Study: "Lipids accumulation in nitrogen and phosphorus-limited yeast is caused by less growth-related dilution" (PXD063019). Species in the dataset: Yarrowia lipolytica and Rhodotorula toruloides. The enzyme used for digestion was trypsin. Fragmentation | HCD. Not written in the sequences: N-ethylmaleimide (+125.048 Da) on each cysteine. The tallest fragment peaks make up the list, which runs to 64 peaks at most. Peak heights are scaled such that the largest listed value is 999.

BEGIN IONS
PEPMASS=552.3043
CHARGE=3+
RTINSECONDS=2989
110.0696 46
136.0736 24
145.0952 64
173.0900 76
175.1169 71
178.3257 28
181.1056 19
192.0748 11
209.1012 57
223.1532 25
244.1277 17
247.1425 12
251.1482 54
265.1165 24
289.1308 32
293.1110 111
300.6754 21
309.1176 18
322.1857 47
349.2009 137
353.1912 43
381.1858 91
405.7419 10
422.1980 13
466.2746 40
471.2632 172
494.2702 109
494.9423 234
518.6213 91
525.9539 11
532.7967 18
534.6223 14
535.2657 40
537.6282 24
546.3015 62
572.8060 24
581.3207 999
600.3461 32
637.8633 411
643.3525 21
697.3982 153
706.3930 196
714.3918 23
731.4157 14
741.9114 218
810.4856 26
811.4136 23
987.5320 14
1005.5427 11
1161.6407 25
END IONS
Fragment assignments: 110.0696 imm H | 136.0736 imm Y | 145.0952 a2 | 173.0900 b2 | 175.1169 y1 | 209.1012 int. AH | 223.1532 int. HL-CO | 244.1277 b3 | 251.1482 int. HL | 322.1857 y5-NH3++ | 353.1912 a4 | 381.1858 b4 | 466.2746 a5 | 471.2632 y12+++ | 494.2702 b5 | 494.9423 y13+++ | 518.6213 y14+++ | 532.7967 y9++ | 546.3015 precursor-H2O+++ | 572.8060 y10-NH3++ | 581.3207 y10++ | 637.8633 y11++ | 643.3525 y5-NH3 | 697.3982 y12-H2O++ | 706.3930 y12++ | 714.3918 y6-NH3 | 731.4157 y6 | 741.9114 y13++ | 811.4136 b8 | 1161.6407 y10
Likeliest peptide: TAAHLPGYLAESLRR
Reliability: 0.99
Modifications: none; Monoisotopic mass: 1653.8951 Da; Precursor mass error: -2.4 ppm; Intensity explained: 85%; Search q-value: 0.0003; Source protein: Proteophosphoglycan ppg4 (FGENESH: predicted gene_12.35, A0A0K3CK00); Location: 147-161